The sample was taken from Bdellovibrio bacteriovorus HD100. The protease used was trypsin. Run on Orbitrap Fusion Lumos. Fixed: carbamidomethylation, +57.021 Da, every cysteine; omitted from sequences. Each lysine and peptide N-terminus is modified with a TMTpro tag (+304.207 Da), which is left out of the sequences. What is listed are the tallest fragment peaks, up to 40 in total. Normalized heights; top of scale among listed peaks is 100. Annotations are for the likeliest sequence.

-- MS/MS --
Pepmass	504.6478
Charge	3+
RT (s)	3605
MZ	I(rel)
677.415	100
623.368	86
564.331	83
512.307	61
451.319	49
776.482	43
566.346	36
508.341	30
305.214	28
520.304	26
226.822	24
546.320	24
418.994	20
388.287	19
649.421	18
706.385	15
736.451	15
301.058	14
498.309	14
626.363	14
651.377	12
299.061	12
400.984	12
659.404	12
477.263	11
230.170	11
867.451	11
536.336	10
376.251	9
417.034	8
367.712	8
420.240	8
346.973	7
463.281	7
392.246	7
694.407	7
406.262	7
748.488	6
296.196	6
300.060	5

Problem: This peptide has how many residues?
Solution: Length: 9 residues.

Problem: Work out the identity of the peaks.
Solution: 677.415 -> b4; 623.368 -> y3; 564.331 -> b3; 451.319 -> y1; 776.482 -> b5; 566.346 -> y2; 305.214 -> tag ion; 546.320 -> b3-H2O; 649.421 -> a4; 736.451 -> y4; 659.404 -> b4-H2O; 536.336 -> a3; 463.281 -> b2; 406.262 -> b1; 748.488 -> a5

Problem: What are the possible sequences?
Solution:
#1 TGTIVIGDK | 0.99

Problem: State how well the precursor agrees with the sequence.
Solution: Compared with the calculated m/z (504.6478), the error amounts to 0.0 ppm.

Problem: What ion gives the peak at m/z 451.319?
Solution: m/z: 451.319 | Ion: y1 | Description: the last residue (K), charge 1+

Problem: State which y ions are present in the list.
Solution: y1, y2, y3 and y4.